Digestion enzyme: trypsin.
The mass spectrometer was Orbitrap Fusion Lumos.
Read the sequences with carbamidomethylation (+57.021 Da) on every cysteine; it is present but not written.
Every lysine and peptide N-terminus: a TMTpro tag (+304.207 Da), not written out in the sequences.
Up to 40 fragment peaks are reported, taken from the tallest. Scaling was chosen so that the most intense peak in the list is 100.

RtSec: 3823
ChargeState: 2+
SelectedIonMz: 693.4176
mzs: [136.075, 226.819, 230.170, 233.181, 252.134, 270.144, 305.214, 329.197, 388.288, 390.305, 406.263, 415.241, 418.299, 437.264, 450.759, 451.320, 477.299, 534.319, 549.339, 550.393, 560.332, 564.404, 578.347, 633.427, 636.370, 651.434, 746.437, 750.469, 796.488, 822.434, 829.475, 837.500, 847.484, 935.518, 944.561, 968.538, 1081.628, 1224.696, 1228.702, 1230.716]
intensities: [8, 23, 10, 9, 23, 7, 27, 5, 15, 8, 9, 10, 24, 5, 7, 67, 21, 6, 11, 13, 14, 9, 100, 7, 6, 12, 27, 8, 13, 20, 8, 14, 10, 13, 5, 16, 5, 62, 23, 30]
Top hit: LMSGEIK
Certainty: 98%
Alternative assignments: none
PTMs: only the fixed ones; Formula: C49[13C]14H110N10[15N]4O17S; Error: -2.8 ppm; Matched intensity: 32%; Measured neutral mass: 1384.821 Da; Residues whose order the peaks leave open: G4-E5
Identified fragments:
451.320 → y1
305.214 → intact tag
418.299 → b1
822.434 → b5
968.538 → y6
837.500 → y5
935.518 → b6
549.339 → b2
564.404 → y2
390.305 → a1
750.469 → y4
636.370 → b3